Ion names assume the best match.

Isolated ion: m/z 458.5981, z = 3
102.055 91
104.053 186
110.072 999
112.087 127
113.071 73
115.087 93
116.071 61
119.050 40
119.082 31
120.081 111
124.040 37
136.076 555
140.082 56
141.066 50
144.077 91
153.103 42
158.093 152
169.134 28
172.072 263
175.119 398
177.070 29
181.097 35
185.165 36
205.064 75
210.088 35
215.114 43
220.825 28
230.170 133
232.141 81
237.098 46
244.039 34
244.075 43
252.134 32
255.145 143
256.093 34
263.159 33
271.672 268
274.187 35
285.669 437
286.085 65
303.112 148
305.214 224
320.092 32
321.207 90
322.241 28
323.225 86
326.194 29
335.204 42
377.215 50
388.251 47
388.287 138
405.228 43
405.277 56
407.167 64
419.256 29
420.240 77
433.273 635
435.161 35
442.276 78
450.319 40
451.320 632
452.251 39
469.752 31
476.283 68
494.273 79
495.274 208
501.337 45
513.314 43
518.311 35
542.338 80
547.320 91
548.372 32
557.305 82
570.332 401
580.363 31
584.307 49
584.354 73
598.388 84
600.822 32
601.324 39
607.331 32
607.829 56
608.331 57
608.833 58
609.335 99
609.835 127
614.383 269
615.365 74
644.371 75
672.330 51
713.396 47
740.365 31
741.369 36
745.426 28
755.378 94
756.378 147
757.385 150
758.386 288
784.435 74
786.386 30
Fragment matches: y1+ +R = 175.119 | y4+ +GIP = 442.276 | y5+ +A = 513.314 | y6+ +A = 584.354 | y7+ +E = 713.396 | y8+ +A = 784.435 | b7++ = 495.274 | y1-NH3+ = 158.093 | y2-NH3+ = 255.145 | b3-NH3+ = 644.371 | imm(E) = 102.055 | imm(R-NH3) = 112.087 | whole tag = 305.214
Putative peptide: (tmtpro)-ERAEAAGIPR [90%]
Mass error: -1.7 ppm | Protein: Ribosomal RNA small subunit methyltransferase G (At2g45990, A0A178W200) | Location: 245-254 | Order taken from the database: E1-R2, I8-P9

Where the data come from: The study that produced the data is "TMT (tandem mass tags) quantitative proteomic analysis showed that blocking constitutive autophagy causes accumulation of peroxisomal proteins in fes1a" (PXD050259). Sample source (organism): Arabidopsis thaliana. Experimental condition: material: seedlings; medium: MS solid medium. Protease: trypsin. These are HCD spectra acquired on Q Exactive HF.